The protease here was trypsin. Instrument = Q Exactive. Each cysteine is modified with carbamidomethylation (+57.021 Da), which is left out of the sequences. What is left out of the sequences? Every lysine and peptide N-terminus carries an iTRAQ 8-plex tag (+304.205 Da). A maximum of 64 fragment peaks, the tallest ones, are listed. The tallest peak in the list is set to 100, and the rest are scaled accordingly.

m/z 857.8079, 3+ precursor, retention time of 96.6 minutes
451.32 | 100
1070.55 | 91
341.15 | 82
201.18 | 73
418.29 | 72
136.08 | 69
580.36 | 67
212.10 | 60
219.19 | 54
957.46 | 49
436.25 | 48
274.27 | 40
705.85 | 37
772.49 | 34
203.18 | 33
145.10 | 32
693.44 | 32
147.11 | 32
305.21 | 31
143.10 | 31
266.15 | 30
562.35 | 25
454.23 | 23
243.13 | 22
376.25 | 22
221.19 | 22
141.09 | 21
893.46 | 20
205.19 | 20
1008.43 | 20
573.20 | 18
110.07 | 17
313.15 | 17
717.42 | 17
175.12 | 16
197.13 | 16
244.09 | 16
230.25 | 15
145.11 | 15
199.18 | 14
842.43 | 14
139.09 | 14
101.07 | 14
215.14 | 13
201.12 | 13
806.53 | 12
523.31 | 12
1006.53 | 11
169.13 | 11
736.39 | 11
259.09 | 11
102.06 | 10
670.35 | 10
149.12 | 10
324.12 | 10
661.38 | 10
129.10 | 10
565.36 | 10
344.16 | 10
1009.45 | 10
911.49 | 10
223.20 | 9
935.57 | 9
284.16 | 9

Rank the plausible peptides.
AFM[+15.9949]TADLPNELIELLEK
Probability correct: 0.99

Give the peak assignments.
451.32 = y1, 1070.55 = b7, 341.15 = int(PNE), 580.36 = y2, 957.46 = b6, 693.44 = y3, 305.21 = tag ion, 562.35 = y2-H2O, 454.23 = int(LPNE), 376.25 = b1, 893.46 = b6-CH4SO, 842.43 = b5, 806.53 = y4, 523.31 = b2, 102.06 = E immonium, 670.35 = b3, 935.57 = y5

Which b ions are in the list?
b1, b2, b3, b5, b6 and b7.